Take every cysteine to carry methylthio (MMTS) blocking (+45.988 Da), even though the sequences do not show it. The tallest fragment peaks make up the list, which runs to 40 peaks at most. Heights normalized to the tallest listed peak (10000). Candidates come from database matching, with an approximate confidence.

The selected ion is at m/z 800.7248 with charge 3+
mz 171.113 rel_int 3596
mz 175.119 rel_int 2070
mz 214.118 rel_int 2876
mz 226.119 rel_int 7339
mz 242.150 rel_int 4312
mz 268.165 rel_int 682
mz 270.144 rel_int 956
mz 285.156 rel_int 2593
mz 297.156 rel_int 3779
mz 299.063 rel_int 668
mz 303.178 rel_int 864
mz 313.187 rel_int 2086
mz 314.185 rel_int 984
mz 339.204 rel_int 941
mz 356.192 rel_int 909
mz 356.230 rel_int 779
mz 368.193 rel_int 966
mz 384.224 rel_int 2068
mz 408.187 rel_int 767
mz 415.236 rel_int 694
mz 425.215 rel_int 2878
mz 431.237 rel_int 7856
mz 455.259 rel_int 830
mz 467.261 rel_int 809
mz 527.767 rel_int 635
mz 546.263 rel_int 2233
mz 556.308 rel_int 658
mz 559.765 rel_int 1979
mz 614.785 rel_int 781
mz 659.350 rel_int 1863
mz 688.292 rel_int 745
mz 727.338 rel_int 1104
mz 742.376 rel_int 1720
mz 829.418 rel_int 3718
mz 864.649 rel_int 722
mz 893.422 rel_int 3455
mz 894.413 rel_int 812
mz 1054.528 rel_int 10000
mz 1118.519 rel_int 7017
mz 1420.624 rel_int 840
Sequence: AVAAAATPQAQSSQPQSM[Oxidation]LDQQR, probability 99%
Mods: oxidation on M18
Molecular formula: C97H162N32O37S
Error: +1.1 ppm
Source protein: Bromodomain-containing protein 4 (BRD4, O60885)
Residues: 1303-1325
Organism: Homo sapiens
Neutral mass: 2399.153 Da
Specificity: one end was not made by the enzyme
Order not shown by the fragments: A1-V2, P8-Q14, P15-Q16, S17-M18
Annotated peaks: 171.11: b2+, 175.12: y1+, 214.12: AAA internal, 226.12: PQ internal, 242.15: b3+, 270.14: ATP internal, 285.16: AAAA internal, 297.16: PQA internal, 303.18: y2+, 313.19: b4+, 356.23: a5+, 384.22: b5+, 425.22: PQAQ internal, 431.24: y3+, 455.26: b6+, 527.77: y9-CH4SO++, 546.26: y4+, 556.31: b7+, 559.77: y9++, 614.79: y10-H2O++, 659.35: y5+, 829.42: y7-CH4SO+, 893.42: y7+, 1054.53: y9-CH4SO+, 1118.52: y9+

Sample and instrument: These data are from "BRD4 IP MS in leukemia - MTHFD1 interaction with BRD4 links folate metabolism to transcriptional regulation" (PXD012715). The sample analysed here came from Homo sapiens. Sample conditions: material: nuclear extract of leukemia cells; treatment: anti-BRD4 pull-down; extract: BRD4 immunopurification, on-bead digest. The enzyme used for digestion was trypsin. Spectra were recorded on Q Exactive using HCD fragmentation.